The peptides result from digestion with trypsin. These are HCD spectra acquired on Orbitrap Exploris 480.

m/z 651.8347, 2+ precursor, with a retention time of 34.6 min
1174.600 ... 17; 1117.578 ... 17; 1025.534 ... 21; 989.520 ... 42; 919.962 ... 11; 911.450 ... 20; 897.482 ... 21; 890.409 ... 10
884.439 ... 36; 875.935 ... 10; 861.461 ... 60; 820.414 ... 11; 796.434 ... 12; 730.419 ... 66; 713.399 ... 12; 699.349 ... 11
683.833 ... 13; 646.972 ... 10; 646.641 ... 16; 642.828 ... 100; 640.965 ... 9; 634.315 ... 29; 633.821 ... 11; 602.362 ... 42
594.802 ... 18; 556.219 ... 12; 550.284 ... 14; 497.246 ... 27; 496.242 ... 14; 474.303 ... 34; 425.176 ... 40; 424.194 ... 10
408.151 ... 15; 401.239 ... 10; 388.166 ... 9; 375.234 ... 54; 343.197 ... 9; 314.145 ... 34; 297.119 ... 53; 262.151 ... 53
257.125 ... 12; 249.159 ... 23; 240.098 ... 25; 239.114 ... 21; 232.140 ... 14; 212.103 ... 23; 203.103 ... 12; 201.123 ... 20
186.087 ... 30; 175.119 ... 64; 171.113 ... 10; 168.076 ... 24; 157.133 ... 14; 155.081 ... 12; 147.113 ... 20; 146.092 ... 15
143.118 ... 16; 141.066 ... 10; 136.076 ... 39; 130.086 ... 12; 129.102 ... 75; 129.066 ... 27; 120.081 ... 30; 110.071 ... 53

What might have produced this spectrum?
QGQQMQQVISR
Confidence: firm
Alternatives: n/a

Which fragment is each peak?
168.076 [b(2)-H2O+]; 175.119 [y(1)+]; 186.087 [b(2)+]; 201.123 [internal IS]; 257.125 [internal QQ]; 262.151 [y(2)+]; 297.119 [b(3)-NH3+]; 314.145 [b(3)+]; 375.234 [y(3)+]; 388.166 [internal QQM]; 424.194 [b(4)-H2O+]; 425.176 [b(4)-NH3+]; 474.303 [y(4)+]; 550.284 [y(9)-H2O++]; 556.219 [b(5)-NH3+]; 602.362 [y(5)+]; 642.828 [prec-H2O++]; 713.399 [y(6)-NH3+]; 730.419 [y(6)+]; 861.461 [y(7)+]; 989.520 [y(8)+]; 1117.578 [y(9)+]; 1174.600 [y(10)+]

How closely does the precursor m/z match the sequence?
Error +2.9 ppm vs. calculated m/z 651.8328.